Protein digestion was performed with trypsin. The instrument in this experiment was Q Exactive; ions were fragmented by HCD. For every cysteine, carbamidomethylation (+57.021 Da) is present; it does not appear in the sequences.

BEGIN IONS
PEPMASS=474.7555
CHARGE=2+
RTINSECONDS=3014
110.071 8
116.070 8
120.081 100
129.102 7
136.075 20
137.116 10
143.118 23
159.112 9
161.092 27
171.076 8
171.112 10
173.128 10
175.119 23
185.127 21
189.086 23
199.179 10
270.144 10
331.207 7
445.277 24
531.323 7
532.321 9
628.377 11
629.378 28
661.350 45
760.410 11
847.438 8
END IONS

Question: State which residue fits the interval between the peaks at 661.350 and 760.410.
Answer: Delta = 99.060; match: valine (V) (residue mass 99.068).

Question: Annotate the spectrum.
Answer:
ion	m/z
y1 +R(+10.01)	185.13
y3 +FL	445.28
y5 +TD	661.35
y6 +V	760.41
y7 +S	847.44
b2 +TS	189.09
b2-H2O	171.08
b3-H2O	270.14
a2	161.09
immonium F	120.08

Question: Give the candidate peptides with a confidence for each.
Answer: TSVTDFLR(+10.01) - 99%